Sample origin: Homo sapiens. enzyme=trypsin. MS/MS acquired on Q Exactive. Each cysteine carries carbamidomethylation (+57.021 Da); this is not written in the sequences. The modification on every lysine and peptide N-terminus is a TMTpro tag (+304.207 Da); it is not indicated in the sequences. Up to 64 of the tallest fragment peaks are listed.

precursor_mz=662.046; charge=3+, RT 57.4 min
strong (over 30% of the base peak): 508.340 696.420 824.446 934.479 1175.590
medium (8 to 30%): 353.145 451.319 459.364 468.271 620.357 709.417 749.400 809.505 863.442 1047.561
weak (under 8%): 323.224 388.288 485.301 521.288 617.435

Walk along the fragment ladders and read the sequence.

For precursor m/z 662.046 and charge 3+: neutral mass 1983.116 Da.

y ladder from the C-terminus, baseline water + proton = 19.018:
y1 451.319: +432.301 = K(+304.21)
y2 508.340: +57.021 = G
y4 696.420: +188.080 = a gap consistent with G + M, or S + T
y5 809.505: +113.085 = L/I
Mass difference, last y ion to MH+: 1174.62 = unidentified residues

From a start of one proton (1.007), the b ions read from the N-terminal end:
b2 521.288: +520.281 = a gap consistent with D + T, or E + S, after taking off the terminal +304.21
b3 620.357: +99.069 = V
b4 749.400: +129.043 = E
b5 863.442: +114.042 = N
b6 934.479: +71.037 = A
b7 1047.561: +113.082 = L/I

Between the cleavages of b 1047.561 and y 809.505, by the precursor mass: 128.06 = Q

These singly charged ions give only part of the sequence: [520.281 Da]VENALQL[188.080 Da]GK. Each L may be isoleucine.

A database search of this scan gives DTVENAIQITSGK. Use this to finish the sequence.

Gap 520.281 -> [TMTpro]-DT (520.282)
Gap 188.080 -> TS (188.080)
Whole peptide: calculated 1983.113 Da, measured 1983.116.

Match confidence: almost certain
Peak assignments: {"451.319": "y_1+", "508.340": "y_2+", "521.288": "b_2+", "620.357": "b_3+", "696.420": "y_4+", "749.400": "b_4+", "809.505": "y_5+", "863.442": "b_5+", "934.479": "b_6+", "1047.561": "b_7+"}